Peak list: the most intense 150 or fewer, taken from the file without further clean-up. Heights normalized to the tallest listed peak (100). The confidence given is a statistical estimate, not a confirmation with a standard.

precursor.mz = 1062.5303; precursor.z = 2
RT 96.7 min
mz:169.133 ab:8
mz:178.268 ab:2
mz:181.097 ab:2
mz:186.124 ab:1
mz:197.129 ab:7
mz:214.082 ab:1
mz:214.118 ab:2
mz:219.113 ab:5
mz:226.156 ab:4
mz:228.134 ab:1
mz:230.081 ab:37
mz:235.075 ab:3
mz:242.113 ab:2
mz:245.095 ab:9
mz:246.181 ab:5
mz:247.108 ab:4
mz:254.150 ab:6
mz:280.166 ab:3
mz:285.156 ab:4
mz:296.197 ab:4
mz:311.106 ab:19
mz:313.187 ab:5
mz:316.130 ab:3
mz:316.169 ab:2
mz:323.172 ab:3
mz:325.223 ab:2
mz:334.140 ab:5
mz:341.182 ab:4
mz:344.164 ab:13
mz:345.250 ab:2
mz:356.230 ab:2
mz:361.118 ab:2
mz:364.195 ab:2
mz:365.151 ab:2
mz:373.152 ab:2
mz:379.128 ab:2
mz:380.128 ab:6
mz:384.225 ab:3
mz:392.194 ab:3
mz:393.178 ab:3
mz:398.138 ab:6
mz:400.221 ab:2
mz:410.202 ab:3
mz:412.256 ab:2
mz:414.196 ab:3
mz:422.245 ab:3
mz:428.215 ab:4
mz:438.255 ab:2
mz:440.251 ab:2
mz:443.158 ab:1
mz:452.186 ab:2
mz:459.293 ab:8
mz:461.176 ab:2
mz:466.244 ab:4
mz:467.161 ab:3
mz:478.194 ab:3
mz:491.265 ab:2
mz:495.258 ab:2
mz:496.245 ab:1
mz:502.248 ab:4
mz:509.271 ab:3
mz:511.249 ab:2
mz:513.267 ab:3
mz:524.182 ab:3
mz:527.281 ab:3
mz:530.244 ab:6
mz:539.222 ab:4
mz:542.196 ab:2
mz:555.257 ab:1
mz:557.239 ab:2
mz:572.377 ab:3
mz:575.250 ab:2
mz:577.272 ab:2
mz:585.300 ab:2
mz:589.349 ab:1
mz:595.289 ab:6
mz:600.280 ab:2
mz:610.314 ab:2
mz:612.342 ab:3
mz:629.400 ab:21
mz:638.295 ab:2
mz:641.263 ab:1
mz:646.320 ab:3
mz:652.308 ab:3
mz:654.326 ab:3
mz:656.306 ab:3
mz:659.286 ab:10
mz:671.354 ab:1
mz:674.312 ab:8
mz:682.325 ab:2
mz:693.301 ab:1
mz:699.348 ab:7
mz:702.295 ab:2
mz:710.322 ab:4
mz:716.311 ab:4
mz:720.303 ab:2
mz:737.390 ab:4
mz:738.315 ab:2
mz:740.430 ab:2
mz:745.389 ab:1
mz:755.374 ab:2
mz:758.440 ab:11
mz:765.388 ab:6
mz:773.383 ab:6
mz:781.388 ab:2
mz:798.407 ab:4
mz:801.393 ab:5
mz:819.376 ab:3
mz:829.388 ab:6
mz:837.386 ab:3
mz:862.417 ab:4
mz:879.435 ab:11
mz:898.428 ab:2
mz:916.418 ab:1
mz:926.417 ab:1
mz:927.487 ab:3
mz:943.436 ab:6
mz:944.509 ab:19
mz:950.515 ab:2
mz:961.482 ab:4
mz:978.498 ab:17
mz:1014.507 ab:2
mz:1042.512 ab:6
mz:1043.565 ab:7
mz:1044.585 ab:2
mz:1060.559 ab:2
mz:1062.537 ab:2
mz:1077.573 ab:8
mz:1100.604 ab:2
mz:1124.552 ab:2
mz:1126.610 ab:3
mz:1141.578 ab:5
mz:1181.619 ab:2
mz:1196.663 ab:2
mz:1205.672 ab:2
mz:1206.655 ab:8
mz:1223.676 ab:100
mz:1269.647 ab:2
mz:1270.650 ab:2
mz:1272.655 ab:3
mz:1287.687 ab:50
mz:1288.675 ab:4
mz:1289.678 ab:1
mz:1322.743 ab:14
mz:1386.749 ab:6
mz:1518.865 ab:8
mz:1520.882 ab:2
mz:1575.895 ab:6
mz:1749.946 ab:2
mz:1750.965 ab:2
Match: YM[Oxidation]SSGPVVPM[Oxidation]VWEGLNVVK, 0.99
Modified residues: oxidation on M2 and oxidation on M10
Molecular formula: C96H150N22O28S2
Calculated mass: 2123.0431 Da
Precursor mass error: +1.4 ppm
Share of listed intensity explained: 54%
Bonds covered: 12 of 18
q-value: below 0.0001
Protein match: Nucleoside diphosphate kinase (g.6984, A0A1B6FKS2)
Residues: 84-102
Neutral mass: 2123.046 Da
Stretches of unproven order: Y1-M2, S4-G5, P6-V7, P9-V11, V18-K19
Fragment ions:
m/z 246.181: y2
m/z 345.250: y3
m/z 459.293: y4
m/z 572.377: y5
m/z 629.400: y6
m/z 758.440: y7
m/z 944.509: y8
m/z 1287.687: y11
m/z 1386.749: y12
m/z 311.106: b2
m/z 398.138: b3
m/z 542.196: b5
m/z 738.315: b7
m/z 837.386: b8
m/z 740.430: y7-H2O
m/z 927.487: y8-NH3
m/z 1223.676: y11-CH4SO
m/z 1322.743: y12-CH4SO
m/z 1518.865: y14-CH4SO
m/z 1575.895: y15-CH4SO
m/z 1749.946: y17-CH4SO
m/z 247.108: b2-CH4SO
m/z 334.140: b3-CH4SO
m/z 380.128: b3-H2O
m/z 467.161: b4-H2O
m/z 478.194: b5-CH4SO
m/z 524.182: b5-H2O
m/z 575.250: b6-CH4SO
m/z 674.312: b7-CH4SO
m/z 720.303: b7-H2O
m/z 773.383: b8-CH4SO
m/z 819.376: b8-H2O
m/z 916.418: b9-H2O
m/z 710.322: a7
m/z 242.113: int(SGP)
m/z 254.150: int(GPV)
m/z 285.156: int(GLN)
m/z 296.197: int(PVV)
m/z 313.187: int(NVV)
m/z 341.182: int(SGPV)
m/z 344.164: int(VPM[Oxidation])
m/z 373.152: int(WEG)
m/z 379.128: int(M[Oxidation]SSG)
m/z 384.225: int(GLNV)
m/z 414.196: int(EGLN)
m/z 530.244: int(PM[Oxidation]VW)
m/z 659.286: int(PM[Oxidation]VWE)
m/z 716.311: int(PM[Oxidation]VWEG)

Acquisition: Sample conditions: organism: Cuerna striata; material: spermatostyles (pooled from several males); extract: SDS-PAGE gel slice, in-gel tryptic digest; fraction: gel slice 4. Digest: trypsin. The mass spectrometer used for acquisition was Orbitrap Fusion Lumos.